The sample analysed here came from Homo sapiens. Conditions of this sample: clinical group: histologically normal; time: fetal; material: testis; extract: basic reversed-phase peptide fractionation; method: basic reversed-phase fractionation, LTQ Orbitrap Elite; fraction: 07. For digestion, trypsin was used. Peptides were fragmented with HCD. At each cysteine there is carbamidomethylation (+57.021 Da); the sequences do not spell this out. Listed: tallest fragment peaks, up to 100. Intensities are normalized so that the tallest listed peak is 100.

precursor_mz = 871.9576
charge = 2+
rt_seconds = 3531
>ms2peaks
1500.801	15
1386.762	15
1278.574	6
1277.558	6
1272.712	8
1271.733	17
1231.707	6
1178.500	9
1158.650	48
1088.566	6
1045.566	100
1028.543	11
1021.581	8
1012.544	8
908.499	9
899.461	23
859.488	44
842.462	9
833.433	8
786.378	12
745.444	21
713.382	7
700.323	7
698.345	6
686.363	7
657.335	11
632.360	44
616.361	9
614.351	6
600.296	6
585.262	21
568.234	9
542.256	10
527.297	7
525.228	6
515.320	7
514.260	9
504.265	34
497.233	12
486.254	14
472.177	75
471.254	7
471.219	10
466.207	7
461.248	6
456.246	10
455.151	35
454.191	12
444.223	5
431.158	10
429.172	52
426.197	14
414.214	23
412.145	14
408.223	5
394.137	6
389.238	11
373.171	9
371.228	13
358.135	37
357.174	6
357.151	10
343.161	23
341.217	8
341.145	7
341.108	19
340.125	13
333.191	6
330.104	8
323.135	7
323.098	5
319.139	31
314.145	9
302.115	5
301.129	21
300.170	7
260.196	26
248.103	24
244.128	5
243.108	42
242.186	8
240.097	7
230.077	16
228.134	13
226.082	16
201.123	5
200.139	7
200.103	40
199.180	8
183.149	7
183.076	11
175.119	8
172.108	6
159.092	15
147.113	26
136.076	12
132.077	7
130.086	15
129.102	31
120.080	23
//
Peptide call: [Carbamyl]-AQNDLIWNIKDELK
Certainty: almost certain
Close rivals: none close
Modified residues: carbamylation on the N-terminus
Formula: C77H123N21O25
Backbone bonds with an ion: 12 of 13
Neutral mass: 1741.901 Da
Peaks accounted for:
- 1045.57: y8
- 472.18: b4
- 1158.65: y9
- 632.36: y5
- 859.49: y7
- 243.11: b2
- 358.14: internal-QND
- 455.15: b4-NH3
- 504.27: y4
- 129.10: y1-H2O
- 260.20: y2
- 147.11: y1
- 414.21: internal-IWN
- 343.16: internal-NDL
- 585.26: b5
- 301.13: internal-WN
- 745.44: y6
- 1271.73: y10
- 230.08: internal-ND
- 226.08: b2-NH3
- 1386.76: y11
- 1500.80: y12
- 130.09: y1-NH3
- 159.09: imm(W)
- 486.25: y4-H2O
- 340.13: b3-NH3
- 371.23: y3-H2O
- 228.13: internal-NI
- 1028.54: y8-NH3
- 389.24: y3
- 357.15: b3
- 471.22: internal-QNDL
- 456.25: internal-NDLI
- 842.46: y7-NH3
- 568.23: b5-NH3
- 373.17: internal-KDE
- 242.19: y2-H2O
- 200.14: internal-NI-CO
- 527.30: internal-LIWN
- 300.17: internal-IW
- 471.25: internal-NIKD
- 698.35: b6
- 614.35: y5-H2O
- 244.13: internal-KD